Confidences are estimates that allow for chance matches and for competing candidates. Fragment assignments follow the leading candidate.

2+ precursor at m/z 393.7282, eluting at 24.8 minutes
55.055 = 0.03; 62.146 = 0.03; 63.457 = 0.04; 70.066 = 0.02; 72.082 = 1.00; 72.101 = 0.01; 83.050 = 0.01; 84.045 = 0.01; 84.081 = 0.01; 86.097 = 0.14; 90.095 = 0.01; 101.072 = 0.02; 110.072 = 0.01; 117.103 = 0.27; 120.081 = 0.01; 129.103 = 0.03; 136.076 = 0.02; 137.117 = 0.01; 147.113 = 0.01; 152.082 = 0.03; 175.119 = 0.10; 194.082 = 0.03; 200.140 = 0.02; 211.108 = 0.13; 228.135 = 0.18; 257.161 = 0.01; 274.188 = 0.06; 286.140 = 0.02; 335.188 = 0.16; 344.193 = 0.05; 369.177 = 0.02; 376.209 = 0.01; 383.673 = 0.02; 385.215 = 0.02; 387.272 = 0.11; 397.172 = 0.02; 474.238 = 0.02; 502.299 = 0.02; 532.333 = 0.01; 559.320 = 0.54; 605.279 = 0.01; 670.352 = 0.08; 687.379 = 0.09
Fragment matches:
175.119  y1
274.188  y2
387.272  y3
502.299  y4
559.320  y5
687.379  y6
344.193  y6^2
228.135  b2
670.352  y6-17
335.188  y6-18^2
211.108  b2-17
200.140  a2
257.161  a3
385.215  parent-17^2
286.140  int. GDL
72.082  V immonium
84.045  Q-17 immonium
86.097  L/I immonium
101.072  Q immonium
Interpretation: VQGDLVR (very strong)
Theoretical neutral mass: 785.4396 Da; Precursor mass error: +2.9 ppm; Intensity explained: 80%; Cleavages seen: 6 of 6; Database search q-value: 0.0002; Source protein: histidine--tRNA ligase (HisRS, Q8IQX8); Position in protein: 14-20; Taxon: Drosophila melanogaster

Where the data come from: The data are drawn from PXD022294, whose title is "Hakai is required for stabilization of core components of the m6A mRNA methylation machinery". Origin (species): Drosophila melanogaster. Experimental condition: strain: S2R+; material: cells; silac mix: Hakai knockdown (heavy) vs lacZ control knockdown (light), forward. The proteins were cleaved with trypsin. Instrument = Q Exactive Plus; fragmentation = HCD.